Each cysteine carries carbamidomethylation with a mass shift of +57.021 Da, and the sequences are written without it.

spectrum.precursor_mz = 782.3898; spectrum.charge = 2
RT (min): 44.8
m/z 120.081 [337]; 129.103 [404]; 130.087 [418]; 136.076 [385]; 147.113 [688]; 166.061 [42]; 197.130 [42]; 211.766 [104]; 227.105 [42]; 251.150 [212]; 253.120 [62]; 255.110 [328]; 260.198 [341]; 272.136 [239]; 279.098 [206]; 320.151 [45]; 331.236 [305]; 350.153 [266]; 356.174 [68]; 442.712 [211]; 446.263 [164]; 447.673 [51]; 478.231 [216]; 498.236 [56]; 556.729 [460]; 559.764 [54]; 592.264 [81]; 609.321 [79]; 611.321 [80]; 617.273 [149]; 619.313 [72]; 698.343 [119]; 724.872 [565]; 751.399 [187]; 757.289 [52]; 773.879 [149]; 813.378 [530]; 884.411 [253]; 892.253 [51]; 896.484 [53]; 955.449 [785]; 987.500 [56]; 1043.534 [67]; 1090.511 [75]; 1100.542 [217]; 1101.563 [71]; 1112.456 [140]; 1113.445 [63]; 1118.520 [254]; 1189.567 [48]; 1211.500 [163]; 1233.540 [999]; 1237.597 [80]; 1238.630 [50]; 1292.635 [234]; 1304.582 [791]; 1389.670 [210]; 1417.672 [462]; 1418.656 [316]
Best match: DRPEISDAAYDALK, 0.99
Modified residues: none
Mass error: +4.7 ppm
Matched intensity: 75%
Bonds covered: 12 of 13
Protein's organism: Brucella abortus
Precursor neutral mass: 1562.765 Da
Order not shown by the fragments: P3-E4
Fragment assignments: 147.113 = y1 | 260.198 = y2 | 331.236 = y3 | 446.263 = y4 | 609.321 = y5 | 751.399 = y7 | 1292.635 = y12 | 724.872 = y13++ | 272.136 = b2 | 498.236 = b4 | 611.321 = b5 | 698.343 = b6 | 813.378 = b7 | 884.411 = b8 | 442.712 = b8++ | 955.449 = b9 | 478.231 = b9++ | 1118.520 = b10 | 559.764 = b10++ | 1233.540 = b11 | 617.273 = b11++ | 1304.582 = b12 | 1417.672 = b13 | 129.103 = y1-H2O | 130.087 = y1-NH3 | 255.110 = b2-NH3 | 1389.670 = a13 | 773.879 = prec-NH3++ | 227.105 = internal PE | 279.098 = internal YD | 136.076 = imm Y

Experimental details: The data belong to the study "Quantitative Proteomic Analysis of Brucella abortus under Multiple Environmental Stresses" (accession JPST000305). Organism: Brucella abortus. The sample: strain: 104-M; material: cells. Protease for the digest: trypsin. Source instrument: Q Exactive.